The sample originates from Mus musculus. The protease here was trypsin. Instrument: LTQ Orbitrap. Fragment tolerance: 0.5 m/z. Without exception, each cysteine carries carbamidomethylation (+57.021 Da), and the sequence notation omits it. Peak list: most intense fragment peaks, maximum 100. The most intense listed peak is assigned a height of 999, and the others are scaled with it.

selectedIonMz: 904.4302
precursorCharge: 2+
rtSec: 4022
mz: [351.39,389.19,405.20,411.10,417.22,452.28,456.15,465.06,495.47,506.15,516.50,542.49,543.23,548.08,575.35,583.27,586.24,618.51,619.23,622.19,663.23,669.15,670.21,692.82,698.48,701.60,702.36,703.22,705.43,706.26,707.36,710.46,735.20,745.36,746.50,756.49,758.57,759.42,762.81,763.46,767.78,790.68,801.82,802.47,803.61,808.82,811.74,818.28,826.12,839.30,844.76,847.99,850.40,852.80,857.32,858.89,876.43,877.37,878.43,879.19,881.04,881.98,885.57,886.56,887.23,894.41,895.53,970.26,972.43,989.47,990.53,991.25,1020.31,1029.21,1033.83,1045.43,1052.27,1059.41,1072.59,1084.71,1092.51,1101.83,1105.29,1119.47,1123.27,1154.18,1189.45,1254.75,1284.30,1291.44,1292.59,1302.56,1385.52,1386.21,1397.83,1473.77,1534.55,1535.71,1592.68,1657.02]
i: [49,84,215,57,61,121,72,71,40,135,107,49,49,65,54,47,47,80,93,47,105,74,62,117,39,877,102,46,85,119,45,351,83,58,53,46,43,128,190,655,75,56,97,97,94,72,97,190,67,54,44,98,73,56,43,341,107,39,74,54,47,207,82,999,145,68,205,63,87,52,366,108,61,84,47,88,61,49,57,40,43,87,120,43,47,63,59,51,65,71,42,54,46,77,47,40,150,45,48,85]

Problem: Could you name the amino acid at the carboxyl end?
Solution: Arginine, symbol R.

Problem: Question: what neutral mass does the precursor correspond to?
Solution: 1806.846 Da = 2 × (m/z − 1.00728).

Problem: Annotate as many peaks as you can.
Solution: 405.20 -> y3 | 506.15 -> y4 | 619.23 -> y5 | 706.26 -> y6 | 763.46 -> y7 | 876.43 -> y8 | 990.53 -> y9 | 1105.29 -> y10 | 1291.44 -> y11 | 710.46 -> y12^2+ | 1534.55 -> y13 | 767.78 -> y13^2+ | 847.99 -> y14^2+ | 389.19 -> b3 | 818.28 -> b6 | 1045.43 -> b8 | 1189.45 -> b10 | 1302.56 -> b11 | 745.36 -> y7-H2O | 972.43 -> y9-H2O | 701.60 -> y12-H2O^2+ | 1385.52 -> b12-H2O | 895.53 -> precursor-H2O^2+ | 707.36 -> y6 isotope | 877.37 -> y8 isotope | 1292.59 -> y11 isotope | 1535.71 -> y13 isotope

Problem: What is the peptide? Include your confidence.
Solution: ICDQWDNLGSLTHSR[Label:13C(6)]
Probability correct: 99%

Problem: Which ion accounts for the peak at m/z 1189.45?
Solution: m/z 1189.45 is assigned as b10, that is, the first 10 residues (ICDQWDNLGS), charge 1+.

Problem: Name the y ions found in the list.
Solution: y3, y4, y5, y6, y7, y8, y9, y10, y11, y12, y13 and y14.